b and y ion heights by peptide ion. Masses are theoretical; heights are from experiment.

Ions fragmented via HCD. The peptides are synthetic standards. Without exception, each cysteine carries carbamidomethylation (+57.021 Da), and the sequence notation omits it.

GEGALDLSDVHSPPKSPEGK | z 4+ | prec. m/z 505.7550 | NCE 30
147.113 25 y1
187.071 63 b2
204.134 19 y2
244.093 34 b3
259.134 3 y5(2+)
315.130 7 b4
355.189 4 y10(3+)
388.212 6 y11(3+)
420.235 9 y8(2+)
430.230 17 y4
455.565 10 y13(3+)
463.751 6 y9(2+)
493.260 22 y14(3+)
517.262 18 y5
531.602 22 y15(3+)
532.280 23 y10(2+)
569.297 34 y16(3+)
581.814 16 y11(2+)
592.976 5 y17(3+)
611.983 10 y18(3+)
639.328 30 y12(2+)
682.844 92 y13(2+)
739.386 62 y14(2+)
742.409 8 y7
796.899 100 y15(2+)
839.462 34 y8
844.418 7 b17(2+)
853.441 25 y16(2+)
926.494 18 y9

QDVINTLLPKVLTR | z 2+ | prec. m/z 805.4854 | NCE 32
175.119 17 y1
244.093 43 b2
276.167 3 y2
343.161 67 b3
389.251 8 y3
456.245 8 b4
488.319 4 y4
520.845 3 y9(2+)
570.288 4 b5
577.866 6 y10(2+)
634.408 10 y11(2+)
683.943 14 y12(2+)
713.467 100 y6
741.456 2 y13(2+)
784.420 7 b7
826.551 50 y7
939.635 44 y8
1040.683 43 y9
1154.726 75 y10
1267.810 38 y11

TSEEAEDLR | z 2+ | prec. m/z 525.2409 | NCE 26
175.119 9 y1
189.087 53 b2
288.203 46 y2
302.158 4 y5(2+)
318.130 10 b3
366.680 1 y6(2+)
403.230 21 y3
431.201 7 y7(2+)
447.172 12 b4
474.717 14 y8(2+)
518.209 5 b5
532.273 34 y4
603.310 67 y5
647.252 1 b6
732.352 79 y6
762.279 4 b7
861.395 100 y7
948.427 22 y8

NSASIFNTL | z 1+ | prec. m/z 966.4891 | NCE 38
132.102 4 y1
202.082 100 b2
233.150 8 y2
273.119 51 b3
360.151 38 b4

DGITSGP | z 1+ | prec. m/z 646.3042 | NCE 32
116.071 25 y1
173.056 3 b2
173.092 57 y2
260.124 46 y3
286.140 49 b3
361.172 100 y4
387.187 63 b4
474.219 31 b5
531.241 43 b6

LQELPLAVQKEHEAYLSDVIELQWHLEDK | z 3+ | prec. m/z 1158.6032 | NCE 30
147.113 3 y1
242.150 54 b2
262.140 7 y2
371.193 100 b3
391.182 4 y3
484.277 26 b4
504.266 6 y4
581.329 3 b5
641.325 19 y5
694.413 4 b6
758.412 6 b13(2+)
765.451 4 b7
793.930 7 b14(2+)
827.405 17 y6
875.462 12 b15(2+)
932.004 12 b16(2+)
955.463 15 y7
975.520 5 b17(2+)
992.578 4 b9
1033.034 14 b18(2+)
1044.518 5 y17(2+)
1068.547 13 y8
1082.568 13 b19(2+)
1139.110 5 b20(2+)
1197.590 21 y9
1203.631 9 b21(2+)
1241.616 5 y20(2+)
1305.645 6 y21(2+)
1310.674 17 y10
1355.180 4 y22(2+)
1390.698 9 y23(2+)
1409.742 10 y11
1447.240 5 y24(2+)
1495.767 72 y25(2+)
1524.769 8 y12
1552.309 6 y26(2+)
1611.801 15 y13
1616.830 12 y27(2+)
1724.885 8 y14